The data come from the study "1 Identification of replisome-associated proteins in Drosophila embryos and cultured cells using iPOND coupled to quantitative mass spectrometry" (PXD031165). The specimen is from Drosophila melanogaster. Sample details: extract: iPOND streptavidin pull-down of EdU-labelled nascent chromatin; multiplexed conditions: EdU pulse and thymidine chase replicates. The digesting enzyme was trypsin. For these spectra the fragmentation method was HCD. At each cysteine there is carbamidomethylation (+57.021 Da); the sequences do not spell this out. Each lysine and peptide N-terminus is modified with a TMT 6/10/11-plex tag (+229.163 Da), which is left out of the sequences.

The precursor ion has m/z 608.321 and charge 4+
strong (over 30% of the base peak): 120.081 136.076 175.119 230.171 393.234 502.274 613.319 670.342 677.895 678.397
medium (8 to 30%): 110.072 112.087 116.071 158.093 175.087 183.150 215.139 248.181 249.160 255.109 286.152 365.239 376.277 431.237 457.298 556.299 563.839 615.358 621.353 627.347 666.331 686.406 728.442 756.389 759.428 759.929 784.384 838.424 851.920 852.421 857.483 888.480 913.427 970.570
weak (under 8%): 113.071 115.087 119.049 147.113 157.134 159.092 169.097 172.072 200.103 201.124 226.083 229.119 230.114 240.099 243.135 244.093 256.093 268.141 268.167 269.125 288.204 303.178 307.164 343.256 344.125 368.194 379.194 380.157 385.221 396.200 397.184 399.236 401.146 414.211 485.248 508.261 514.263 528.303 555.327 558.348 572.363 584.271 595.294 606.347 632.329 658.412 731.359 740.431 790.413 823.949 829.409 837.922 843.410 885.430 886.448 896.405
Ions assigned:
- 112.087: R-NH3 immonium
- 136.076: Y immonium
- 158.093: y1-NH3
- 172.072: int GN
- 175.119: y1
- 200.103: int AQ
- 201.124: int ID-CO
- 215.139: int IE-CO
- 226.083: int NE-H2O
- 229.119: int ID
- 230.171: whole tag
- 243.135: int IE
- 244.093: int NE
- 286.152: y2-NH3
- 303.178: y2
- 365.239: a1
- 385.221: int IDR
- 393.234: b1
- 399.236: int RIE
- 414.211: y3-NH3
- 431.237: y3
- 485.248: y4-NH3
- 502.274: y4
- 514.263: int DRIE
- 528.303: a2
- 555.327: y9-NH3^2
- 556.299: b2
- 563.839: y9^2
- 613.319: b3
- 615.358: y5
- 621.353: y10^2
- 670.342: b4
- 677.895: y11^2
- 678.397: y11^2 M+1
- 728.442: y6
- 756.389: a5
- 759.428: y12^2
- 759.929: y12^2 M+1
- 784.384: b5
- 823.949: y13^2
- 843.410: b12-NH3^2
- 851.920: b12^2
- 852.421: b12^2 M+1
- 857.483: y7
- 885.430: a6
- 896.405: b6-NH3
- 913.427: b6
- 970.570: y8
Interpretation: YYGGNEYIDRIELLAQQR
Conf.: 0.99
Formula: C106[13C]4H169N28[15N]O33; Theoretical neutral mass: 2429.2542 Da; Explained intensity: 68%; Bond coverage: 17 of 17; Residues whose order the peaks leave open: none